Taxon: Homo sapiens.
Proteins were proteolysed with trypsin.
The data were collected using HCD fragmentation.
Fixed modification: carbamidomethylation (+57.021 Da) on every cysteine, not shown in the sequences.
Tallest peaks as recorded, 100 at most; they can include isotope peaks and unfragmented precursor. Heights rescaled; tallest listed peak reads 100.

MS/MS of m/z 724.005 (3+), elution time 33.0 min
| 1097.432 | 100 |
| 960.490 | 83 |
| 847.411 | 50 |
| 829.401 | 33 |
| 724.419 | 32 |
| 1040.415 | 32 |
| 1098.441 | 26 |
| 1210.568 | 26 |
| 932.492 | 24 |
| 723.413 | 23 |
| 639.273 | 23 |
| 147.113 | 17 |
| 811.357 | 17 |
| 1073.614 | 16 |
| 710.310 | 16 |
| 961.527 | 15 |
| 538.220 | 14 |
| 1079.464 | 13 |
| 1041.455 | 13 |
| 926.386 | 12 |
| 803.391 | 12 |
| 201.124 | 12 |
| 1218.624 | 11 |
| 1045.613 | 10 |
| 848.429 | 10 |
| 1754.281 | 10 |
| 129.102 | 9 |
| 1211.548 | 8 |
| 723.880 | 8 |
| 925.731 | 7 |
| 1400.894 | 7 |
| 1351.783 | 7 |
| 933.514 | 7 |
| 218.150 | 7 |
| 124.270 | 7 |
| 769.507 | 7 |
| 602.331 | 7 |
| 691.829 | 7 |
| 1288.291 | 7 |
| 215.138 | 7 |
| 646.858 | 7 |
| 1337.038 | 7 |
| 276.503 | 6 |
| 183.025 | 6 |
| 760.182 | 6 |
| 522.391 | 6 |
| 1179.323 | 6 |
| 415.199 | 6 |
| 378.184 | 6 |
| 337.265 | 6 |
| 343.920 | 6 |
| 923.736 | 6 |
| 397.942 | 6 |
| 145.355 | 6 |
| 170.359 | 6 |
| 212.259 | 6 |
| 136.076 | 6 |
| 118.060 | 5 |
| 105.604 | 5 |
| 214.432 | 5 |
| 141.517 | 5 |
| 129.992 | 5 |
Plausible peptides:
- ATSRGCITIIGGGDTATCCAK: 90%
Elemental formula: C85H148N28O32S3
Theoretical neutral mass: 2168.9977 Da
Intensity explained: 55%
Order not shown by the fragments: A1-T8
Identified fragments: {"129.10": "y1-H2O", "147.11": "y1", "201.12": "y2-NH3", "215.14": "internal IT", "218.15": "y2", "378.18": "y3", "415.20": "b8-H2O^2", "538.22": "y4", "639.27": "y5", "710.31": "y6", "811.36": "y7", "829.40": "b8-H2O", "847.41": "b8", "926.39": "y8", "960.49": "b9", "1040.42": "y10", "1041.46": "y20-NH3^2", "1097.43": "y11", "1098.44": "y11 M+1"}